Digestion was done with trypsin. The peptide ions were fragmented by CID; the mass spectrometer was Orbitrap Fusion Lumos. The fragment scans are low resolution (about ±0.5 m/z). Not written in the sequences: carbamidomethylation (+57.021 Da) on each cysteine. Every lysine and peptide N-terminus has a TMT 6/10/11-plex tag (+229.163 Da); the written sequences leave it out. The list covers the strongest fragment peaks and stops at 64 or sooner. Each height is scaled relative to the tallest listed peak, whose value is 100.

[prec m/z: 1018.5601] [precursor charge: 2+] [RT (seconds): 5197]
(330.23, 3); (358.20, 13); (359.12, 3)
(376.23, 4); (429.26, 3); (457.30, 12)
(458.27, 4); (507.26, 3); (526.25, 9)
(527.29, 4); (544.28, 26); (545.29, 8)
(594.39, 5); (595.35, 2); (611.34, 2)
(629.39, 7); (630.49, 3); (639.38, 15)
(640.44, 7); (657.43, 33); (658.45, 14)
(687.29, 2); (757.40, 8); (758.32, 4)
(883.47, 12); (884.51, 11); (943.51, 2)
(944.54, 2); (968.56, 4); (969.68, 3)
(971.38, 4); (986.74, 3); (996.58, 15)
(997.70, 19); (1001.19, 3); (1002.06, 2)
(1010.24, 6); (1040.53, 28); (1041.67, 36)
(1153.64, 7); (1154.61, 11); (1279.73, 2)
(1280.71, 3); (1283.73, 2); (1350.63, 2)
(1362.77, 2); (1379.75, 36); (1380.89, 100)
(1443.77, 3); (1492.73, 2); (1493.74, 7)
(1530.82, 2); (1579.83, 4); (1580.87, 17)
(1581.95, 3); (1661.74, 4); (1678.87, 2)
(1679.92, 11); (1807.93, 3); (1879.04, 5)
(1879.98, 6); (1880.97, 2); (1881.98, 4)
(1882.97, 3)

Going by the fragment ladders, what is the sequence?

Taking the precursor at m/z 1018.5601 with its charge of 2+, we get a neutral mass of 2035.106 Da.

The y ions, taken from the C-terminus, build up from water plus a proton (19.018):
y1 376.23: +357.21 = K(+229.16)
y2 507.26: +131.03 = M
y3 594.39: +87.13 = S
y4 757.40: +163.01 = Y
y? 943.51: +186.11 = a gap (could be W, or A + D, or E + G, or S + V, in either order)
y? 1040.53: +97.02 = P
y? 1153.64: +113.11 = L/I
y? 1379.75: +226.11 = a gap (could be E + P, or L/I + L/I, in either order)
y? 1492.73: +112.98 = L/I
y? 1579.83: +87.10 = S
y? 1678.87: +99.04 = V
Whole peptide (MH+) minus the last y ion: 357.24 = Q with the terminal +229.16

Series: b; read from: N-terminus; start: a proton (1.007):
b1 358.20: +357.19 = Q with the terminal +229.16
b2 457.30: +99.10 = V
b3 544.28: +86.98 = S
b4 657.43: +113.15 = L/I
b6 883.47: +226.04 = a gap (could be E + P, or L/I + L/I, in either order)
b7 996.58: +113.11 = L/I
b? 1279.73: +283.15 = a gap (could be P + W, in either order)

Sequence with mass gaps: QVSL<gap 226.04>LP<gap 186.11>YSMK. Each L may be isoleucine.

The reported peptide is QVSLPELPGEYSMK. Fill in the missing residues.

PE weighs 226.095, for the gap of 226.04.
GE weighs 186.064, for the gap of 186.11.
Whole peptide: calculated 2035.107 Da, measured 2035.106.

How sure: 0.99
Marked peaks: 330.23 a1, 358.20 b1, 359.12 b1 iso1, 376.23 y1, 429.26 a2, 457.30 b2, 458.27 b2 iso1, 507.26 y2, 526.25 b3-H2O, 544.28 b3, 545.29 b3 iso1, 594.39 y3, 595.35 y3 iso1, 629.39 a4, 639.38 b4-H2O, 657.43 b4, 658.45 b4 iso1, 757.40 y4, 758.32 y4 iso1, 883.47 b6, 943.51 y6, 968.56 a7, 996.58 b7, 1040.53 y7, 1153.64 y8, 1279.73 b10, 1362.77 y10-NH3, 1379.75 y10, 1492.73 y11, 1579.83 y12, 1678.87 y13